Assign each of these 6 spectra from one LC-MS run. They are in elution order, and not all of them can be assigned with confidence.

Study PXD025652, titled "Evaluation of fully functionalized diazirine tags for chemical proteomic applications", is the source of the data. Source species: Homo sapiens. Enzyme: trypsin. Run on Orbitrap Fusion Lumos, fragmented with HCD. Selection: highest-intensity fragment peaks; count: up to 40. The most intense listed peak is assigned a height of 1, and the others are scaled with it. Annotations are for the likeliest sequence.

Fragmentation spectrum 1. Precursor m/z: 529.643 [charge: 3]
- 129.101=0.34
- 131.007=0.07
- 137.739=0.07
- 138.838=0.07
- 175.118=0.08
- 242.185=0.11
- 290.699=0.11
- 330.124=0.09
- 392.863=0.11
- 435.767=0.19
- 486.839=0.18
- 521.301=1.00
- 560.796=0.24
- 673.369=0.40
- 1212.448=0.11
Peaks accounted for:
y1-H2O	129.10
b2	242.19
b9(2+)	521.30
y5	673.37
Possible identities:
  KILNLKSDEHIFK with an M+2 precursor - likely, 70%
  IKPKPQKPTHEQR - unlikely, 10%
Observed mass: 1585.907 Da (M+2 peak)

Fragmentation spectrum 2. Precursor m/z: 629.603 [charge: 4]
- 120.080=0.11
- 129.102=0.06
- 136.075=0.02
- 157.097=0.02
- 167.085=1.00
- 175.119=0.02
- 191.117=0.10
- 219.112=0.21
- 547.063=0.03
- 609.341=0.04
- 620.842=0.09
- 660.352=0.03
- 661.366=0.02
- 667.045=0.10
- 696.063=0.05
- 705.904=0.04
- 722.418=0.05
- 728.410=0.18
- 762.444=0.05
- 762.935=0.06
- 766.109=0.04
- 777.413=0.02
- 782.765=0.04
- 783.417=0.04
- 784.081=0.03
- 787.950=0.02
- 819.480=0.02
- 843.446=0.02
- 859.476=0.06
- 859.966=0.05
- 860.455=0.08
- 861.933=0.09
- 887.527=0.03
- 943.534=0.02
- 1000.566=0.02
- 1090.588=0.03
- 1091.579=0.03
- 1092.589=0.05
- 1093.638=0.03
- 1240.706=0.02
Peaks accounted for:
imm. F	120.08
VG-CO internal	129.10
imm. Y	136.08
VG internal	157.10
y1	175.12
a2	191.12
b2	219.11
y5	609.34
y11(2+)	620.84
PSPQHI internal	660.35
y18(3+)	667.05
y19(3+)	696.06
y13(2+)	705.90
y6	722.42
y20(3+)	728.41
y14(2+)	762.44
y21(3+)	766.11
y7	859.48
b8-H2O	860.46
y16(2+)	887.53
Possible identities:
  FALPSPQHILGLPVGQHIYLSAR with an M+1 precursor - likely, 70%
  FALPSPQ[Deamidated]HILGLPVGQHIYLSAR - unlikely, 15%
Protein: NADH-cytochrome b5 reductase 3 (CYB5R3, P00387) | Observed mass: 2514.383 Da (M+1 peak)

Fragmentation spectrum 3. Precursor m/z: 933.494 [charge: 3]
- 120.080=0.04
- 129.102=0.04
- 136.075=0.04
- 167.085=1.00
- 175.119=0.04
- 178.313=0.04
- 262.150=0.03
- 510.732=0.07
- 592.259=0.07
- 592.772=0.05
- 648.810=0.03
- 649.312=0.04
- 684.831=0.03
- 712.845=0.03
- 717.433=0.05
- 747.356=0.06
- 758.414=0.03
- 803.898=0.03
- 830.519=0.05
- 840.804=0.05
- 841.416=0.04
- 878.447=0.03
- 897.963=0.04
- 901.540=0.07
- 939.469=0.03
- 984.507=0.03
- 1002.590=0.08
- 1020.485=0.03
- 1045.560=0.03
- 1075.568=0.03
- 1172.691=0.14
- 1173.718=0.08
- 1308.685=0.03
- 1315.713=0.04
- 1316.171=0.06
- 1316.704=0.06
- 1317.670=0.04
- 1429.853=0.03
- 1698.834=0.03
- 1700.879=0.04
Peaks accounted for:
imm. Y	136.08
y1	175.12
y2	262.15
b8(2+)	510.73
b9(2+)	592.26
b10(2+)	648.81
b10(2+) isotope	649.31
b12(2+)	712.85
y7	717.43
b13-H2O(2+)	747.36
b14-H2O(2+)	803.90
y8	830.52
b15(2+)	841.42
b16(2+)	897.96
y9	901.54
b17-H2O(2+)	939.47
y10	1002.59
y12	1172.69
y15	1429.85
Possible identities:
  DRIHSTYM[Oxidation]YLAGSIGLTALSAIAISR with an M+2 precursor - confident, 99%
Protein: Growth hormone-inducible transmembrane protein (GHITM, Q9H3K2) | Observed mass: 2797.460 Da (M+2 peak) | Residues whose order the peaks leave open: D1-M8, S13-I14, S20-I24

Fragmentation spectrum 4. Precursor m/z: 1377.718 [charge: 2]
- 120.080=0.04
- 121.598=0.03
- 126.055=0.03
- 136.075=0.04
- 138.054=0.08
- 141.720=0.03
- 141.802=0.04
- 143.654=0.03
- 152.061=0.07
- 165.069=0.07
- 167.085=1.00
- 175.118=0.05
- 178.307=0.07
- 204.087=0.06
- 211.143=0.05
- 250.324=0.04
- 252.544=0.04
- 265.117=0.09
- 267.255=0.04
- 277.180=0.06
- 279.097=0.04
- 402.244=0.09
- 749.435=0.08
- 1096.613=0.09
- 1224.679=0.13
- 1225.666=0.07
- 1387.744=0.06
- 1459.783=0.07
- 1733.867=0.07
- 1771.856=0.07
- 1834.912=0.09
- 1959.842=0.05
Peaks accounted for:
imm. F	120.08
imm. Y	136.08
y1	175.12
b2	265.12
y4	402.24
y7	749.44
y10	1096.61
y12	1224.68
y13	1387.74
y16	1733.87
y17	1834.91
Possible identities:
  TYIPILAFTQM[Oxidation]AYGASFLSFLGGIR with an M+1 precursor - probable, 90%
Protein: Transmembrane protein 69 (TMEM69, Q5SWH9) | Observed mass: 2753.421 Da (M+1 peak) | Residues whose order the peaks leave open: T1-Y2, I3-F8, Q10-A12, G14-A15, S16-L18, S19-L21, G22-I24

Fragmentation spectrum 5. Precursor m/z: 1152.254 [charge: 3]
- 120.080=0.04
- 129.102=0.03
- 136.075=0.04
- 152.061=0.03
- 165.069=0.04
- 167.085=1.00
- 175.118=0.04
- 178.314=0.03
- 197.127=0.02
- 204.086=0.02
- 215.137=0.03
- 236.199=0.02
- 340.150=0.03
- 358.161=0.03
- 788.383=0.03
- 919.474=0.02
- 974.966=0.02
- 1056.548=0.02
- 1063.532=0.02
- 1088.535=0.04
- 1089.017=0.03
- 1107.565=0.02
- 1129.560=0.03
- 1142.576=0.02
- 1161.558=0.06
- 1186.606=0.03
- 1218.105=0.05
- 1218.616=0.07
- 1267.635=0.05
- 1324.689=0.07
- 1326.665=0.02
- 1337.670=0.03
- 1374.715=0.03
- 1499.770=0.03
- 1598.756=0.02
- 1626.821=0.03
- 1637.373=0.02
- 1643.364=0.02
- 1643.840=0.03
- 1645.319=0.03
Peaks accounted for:
imm. F	120.08
imm. Y	136.08
y1	175.12
a2	215.14
b3-H2O	340.15
b3	358.16
b7-H2O	788.38
b8	919.47
y20-CH4SO(2+)	1129.56
y20(2+)	1161.56
y21(2+)	1218.11
y21(2+) isotope	1218.62
y22(2+)	1267.64
b13-H2O	1374.72
Possible identities:
  ELDVSYVLVIFGGLTGYSSDDINKFLWM[Oxidation]VR with an M+2 precursor - possible, 55%
Observed mass: 3453.740 Da (M+2 peak)

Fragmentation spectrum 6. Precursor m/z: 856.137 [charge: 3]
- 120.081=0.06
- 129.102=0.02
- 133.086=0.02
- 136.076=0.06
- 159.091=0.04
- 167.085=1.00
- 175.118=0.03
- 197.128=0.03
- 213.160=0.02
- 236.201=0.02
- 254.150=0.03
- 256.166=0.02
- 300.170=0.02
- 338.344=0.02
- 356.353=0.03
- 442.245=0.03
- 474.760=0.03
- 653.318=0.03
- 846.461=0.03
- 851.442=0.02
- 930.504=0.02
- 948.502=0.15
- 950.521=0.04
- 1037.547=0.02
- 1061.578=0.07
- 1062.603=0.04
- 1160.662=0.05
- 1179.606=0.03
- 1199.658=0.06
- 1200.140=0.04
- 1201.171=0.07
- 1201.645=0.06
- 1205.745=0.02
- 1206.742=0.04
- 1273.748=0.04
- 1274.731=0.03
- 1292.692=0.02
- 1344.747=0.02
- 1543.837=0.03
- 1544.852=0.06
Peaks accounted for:
imm. F	120.08
y1-H2O	129.10
imm. W	159.09
b3	256.17
b4	442.25
y8(2+)	474.76
y5	653.32
y7	851.44
y8-H2O	930.50
y8	948.50
y9	1061.58
y19(2+)	1062.60
y10	1160.66
b11	1179.61
y11	1273.75
b12	1292.69
Possible identities:
  AALWIGTTSFMILVLPVVFETEK with an M+1 precursor - probable, 90%
Protein: Mitochondrial import receptor subunit TOM22 homolog (TOMM22, Q9NS69) | Observed mass: 2565.389 Da (M+1 peak) | Residues whose order the peaks leave open: A1-L3, I5-M11, F19-K23